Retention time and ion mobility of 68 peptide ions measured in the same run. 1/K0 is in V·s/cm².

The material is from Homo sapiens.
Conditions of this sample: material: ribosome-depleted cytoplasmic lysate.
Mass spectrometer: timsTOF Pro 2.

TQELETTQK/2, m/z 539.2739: 12.9 min, 1/K0 0.844
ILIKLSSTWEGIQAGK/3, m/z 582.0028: 77.2 min, 1/K0 0.856
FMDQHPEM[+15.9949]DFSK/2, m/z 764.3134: 35.7 min, 1/K0 1.008
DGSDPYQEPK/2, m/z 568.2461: 19.2 min, 1/K0 0.879
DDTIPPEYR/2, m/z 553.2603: 39.4 min, 1/K0 0.837
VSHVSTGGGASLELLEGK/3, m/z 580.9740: 69.9 min, 1/K0 0.791
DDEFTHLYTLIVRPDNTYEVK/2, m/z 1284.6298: 96.7 min, 1/K0 1.343
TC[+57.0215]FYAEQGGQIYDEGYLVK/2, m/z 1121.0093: 76.1 min, 1/K0 1.200
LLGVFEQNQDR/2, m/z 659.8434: 60.9 min, 1/K0 0.945
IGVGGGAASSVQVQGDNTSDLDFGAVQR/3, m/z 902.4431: 74.2 min, 1/K0 1.092
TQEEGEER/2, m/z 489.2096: 8.5 min, 1/K0 0.811
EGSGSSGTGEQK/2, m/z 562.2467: 1.2 min, 1/K0 0.832
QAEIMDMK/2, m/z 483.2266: 36.5 min, 1/K0 0.815
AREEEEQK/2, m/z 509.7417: 0.4 min, 1/K0 0.827
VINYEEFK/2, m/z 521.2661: 48.2 min, 1/K0 0.862
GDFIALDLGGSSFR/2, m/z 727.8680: 91.9 min, 1/K0 0.992
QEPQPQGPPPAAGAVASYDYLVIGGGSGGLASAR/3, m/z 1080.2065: 95.0 min, 1/K0 1.218
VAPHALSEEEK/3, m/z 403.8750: 16.1 min, 1/K0 0.706
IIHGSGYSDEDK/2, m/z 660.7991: 13.4 min, 1/K0 0.909
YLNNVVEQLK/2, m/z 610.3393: 60.6 min, 1/K0 0.953
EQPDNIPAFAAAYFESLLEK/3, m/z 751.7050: 105.5 min, 1/K0 1.007
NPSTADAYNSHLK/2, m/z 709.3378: 19.8 min, 1/K0 1.020
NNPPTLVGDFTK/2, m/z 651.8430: 61.4 min, 1/K0 0.938
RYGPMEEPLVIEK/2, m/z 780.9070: 57.9 min, 1/K0 1.044
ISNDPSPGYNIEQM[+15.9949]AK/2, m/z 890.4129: 42.4 min, 1/K0 1.072
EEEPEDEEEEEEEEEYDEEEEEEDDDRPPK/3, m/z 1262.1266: 44.0 min, 1/K0 1.072
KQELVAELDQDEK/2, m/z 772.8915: 40.1 min, 1/K0 1.006
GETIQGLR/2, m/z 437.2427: 28.7 min, 1/K0 0.770
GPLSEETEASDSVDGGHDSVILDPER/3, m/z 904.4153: 64.7 min, 1/K0 1.013
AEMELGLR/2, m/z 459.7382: 49.4 min, 1/K0 0.804
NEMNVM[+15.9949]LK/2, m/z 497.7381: 34.0 min, 1/K0 0.837
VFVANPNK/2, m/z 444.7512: 24.7 min, 1/K0 0.819
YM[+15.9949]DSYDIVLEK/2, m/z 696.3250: 61.3 min, 1/K0 0.969
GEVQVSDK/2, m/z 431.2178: 11.8 min, 1/K0 0.768
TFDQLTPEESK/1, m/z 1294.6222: 42.1 min, 1/K0 1.546
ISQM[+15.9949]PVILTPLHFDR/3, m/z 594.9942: 79.7 min, 1/K0 0.884
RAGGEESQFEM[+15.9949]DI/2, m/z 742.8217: 46.9 min, 1/K0 0.954
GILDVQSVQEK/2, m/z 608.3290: 54.3 min, 1/K0 0.930
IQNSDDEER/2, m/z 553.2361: 8.9 min, 1/K0 0.870
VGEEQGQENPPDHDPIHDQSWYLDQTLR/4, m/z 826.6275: 69.8 min, 1/K0 0.925
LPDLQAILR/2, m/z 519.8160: 88.9 min, 1/K0 0.839
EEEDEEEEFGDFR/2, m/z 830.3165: 54.7 min, 1/K0 1.024
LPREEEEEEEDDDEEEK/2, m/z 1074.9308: 18.5 min, 1/K0 1.124
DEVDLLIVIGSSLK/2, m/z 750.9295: 105.3 min, 1/K0 1.040
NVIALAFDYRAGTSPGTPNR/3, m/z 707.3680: 56.6 min, 1/K0 0.893
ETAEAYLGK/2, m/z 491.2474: 30.2 min, 1/K0 0.813
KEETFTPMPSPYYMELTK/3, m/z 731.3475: 79.0 min, 1/K0 0.964
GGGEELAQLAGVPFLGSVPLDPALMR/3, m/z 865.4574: 105.2 min, 1/K0 0.953
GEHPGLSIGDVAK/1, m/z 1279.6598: 42.4 min, 1/K0 1.542
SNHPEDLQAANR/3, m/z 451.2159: 13.6 min, 1/K0 0.774
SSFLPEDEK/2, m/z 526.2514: 40.1 min, 1/K0 0.830
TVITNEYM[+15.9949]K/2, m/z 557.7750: 26.9 min, 1/K0 0.869
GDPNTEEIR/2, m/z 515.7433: 17.2 min, 1/K0 0.806
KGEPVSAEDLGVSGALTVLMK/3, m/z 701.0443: 93.3 min, 1/K0 0.974
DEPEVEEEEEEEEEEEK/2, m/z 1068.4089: 36.9 min, 1/K0 1.118
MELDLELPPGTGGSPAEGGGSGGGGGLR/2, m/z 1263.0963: 86.1 min, 1/K0 1.286
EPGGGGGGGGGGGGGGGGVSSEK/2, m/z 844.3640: 9.4 min, 1/K0 1.005
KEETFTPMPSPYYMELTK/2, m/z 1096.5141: 79.0 min, 1/K0 1.239
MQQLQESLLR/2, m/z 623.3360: 57.6 min, 1/K0 0.947
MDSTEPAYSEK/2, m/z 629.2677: 19.9 min, 1/K0 0.898
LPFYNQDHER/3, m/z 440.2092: 36.6 min, 1/K0 0.738
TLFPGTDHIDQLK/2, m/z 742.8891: 63.5 min, 1/K0 0.999
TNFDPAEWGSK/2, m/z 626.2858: 57.7 min, 1/K0 0.900
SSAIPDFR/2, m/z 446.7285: 47.5 min, 1/K0 0.775
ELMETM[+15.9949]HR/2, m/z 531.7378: 14.0 min, 1/K0 0.839
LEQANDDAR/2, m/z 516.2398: 9.5 min, 1/K0 0.837
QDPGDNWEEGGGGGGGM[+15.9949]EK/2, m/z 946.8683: 26.5 min, 1/K0 1.048
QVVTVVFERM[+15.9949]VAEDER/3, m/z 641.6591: 63.3 min, 1/K0 0.844